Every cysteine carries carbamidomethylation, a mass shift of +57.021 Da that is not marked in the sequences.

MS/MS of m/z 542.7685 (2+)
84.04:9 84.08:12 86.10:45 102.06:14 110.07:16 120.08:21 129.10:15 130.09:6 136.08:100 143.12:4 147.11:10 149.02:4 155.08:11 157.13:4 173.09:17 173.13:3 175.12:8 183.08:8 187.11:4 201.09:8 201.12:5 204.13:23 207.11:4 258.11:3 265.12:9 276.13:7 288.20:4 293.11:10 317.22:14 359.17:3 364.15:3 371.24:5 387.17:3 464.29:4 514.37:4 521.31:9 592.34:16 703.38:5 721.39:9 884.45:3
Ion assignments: y1 147.11; y2 204.13; y3 317.22; y4 464.29; y5 521.31; y6 592.34; y7 721.39; y8 884.45; b2 201.09; b3 364.15; y1-18 129.10; y1-17 130.09; y2-17 187.11; y7-18 703.38; b2-18 183.08; a1 102.06; a2 173.09; EAG internal 258.11; YE-28 internal 265.12; AGF internal 276.13; YE internal 293.11; imm. E-18 84.04; imm. K-17 84.08; imm. L/I 86.10; imm. F 120.08; imm. Y 136.08
First choice: EAYEAGFLGK
How sure: confident, 99%
Close rivals: none in contention
PTMs: none; Elemental formula: C50H73N11O16; Bonds covered: 8 of 9; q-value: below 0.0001; Protein's organism: Schistosoma mansoni; Stretches of unproven order: E1-A2

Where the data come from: Biological source: Schistosoma mansoni. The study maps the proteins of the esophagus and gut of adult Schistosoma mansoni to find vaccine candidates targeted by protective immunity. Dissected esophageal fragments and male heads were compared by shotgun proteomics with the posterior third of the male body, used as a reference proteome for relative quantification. Experimental condition: material: male head; time: adult, 45 days after mouse infection; sex: male. The enzyme used for digestion was trypsin.